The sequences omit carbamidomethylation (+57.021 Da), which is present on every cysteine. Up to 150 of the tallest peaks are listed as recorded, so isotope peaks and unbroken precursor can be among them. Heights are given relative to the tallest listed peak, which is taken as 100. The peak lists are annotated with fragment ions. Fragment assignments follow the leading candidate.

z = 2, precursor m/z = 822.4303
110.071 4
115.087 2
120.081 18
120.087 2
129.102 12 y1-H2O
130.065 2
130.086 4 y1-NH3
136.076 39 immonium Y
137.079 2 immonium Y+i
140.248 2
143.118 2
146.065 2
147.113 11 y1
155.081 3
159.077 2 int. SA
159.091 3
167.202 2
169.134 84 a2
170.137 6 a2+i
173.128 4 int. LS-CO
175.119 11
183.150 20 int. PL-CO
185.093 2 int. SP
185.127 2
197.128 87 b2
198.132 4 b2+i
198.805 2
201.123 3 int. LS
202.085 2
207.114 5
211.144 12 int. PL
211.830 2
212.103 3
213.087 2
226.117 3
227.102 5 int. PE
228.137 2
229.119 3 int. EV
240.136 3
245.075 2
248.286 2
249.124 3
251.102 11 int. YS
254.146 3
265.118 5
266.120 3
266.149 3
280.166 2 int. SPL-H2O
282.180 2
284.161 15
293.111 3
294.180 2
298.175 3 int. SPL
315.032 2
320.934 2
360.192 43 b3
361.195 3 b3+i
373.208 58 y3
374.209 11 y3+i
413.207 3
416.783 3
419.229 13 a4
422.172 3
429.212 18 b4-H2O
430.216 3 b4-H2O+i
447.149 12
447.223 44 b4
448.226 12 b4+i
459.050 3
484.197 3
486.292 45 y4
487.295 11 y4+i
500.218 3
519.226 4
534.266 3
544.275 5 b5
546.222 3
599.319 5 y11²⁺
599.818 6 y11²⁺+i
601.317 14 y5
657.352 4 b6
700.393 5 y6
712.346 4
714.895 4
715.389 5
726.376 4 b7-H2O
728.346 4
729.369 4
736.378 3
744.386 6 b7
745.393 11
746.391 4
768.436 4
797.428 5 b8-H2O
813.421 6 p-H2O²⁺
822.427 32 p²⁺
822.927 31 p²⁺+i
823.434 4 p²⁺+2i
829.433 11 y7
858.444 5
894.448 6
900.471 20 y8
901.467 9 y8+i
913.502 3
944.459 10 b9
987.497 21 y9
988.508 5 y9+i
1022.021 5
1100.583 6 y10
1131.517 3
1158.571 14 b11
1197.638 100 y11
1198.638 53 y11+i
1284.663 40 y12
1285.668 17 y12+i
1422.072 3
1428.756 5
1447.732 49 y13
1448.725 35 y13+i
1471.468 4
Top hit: PVYSPLSAEVDLPEK
Chance of being right: 0.99
Also possible: none found
Monoisotopic mass: 1642.8454 Da; Intensity explained: 82%; Protein match: Exostosin-2 (EXT2, Q93063); Position in protein: 231-245; Species: Homo sapiens; Measured neutral mass: 1642.846 Da; Residues whose order the peaks leave open: P1-V2, P13-E14

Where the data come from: The sample was obtained from Homo sapiens. Acquired with HCD fragmentation.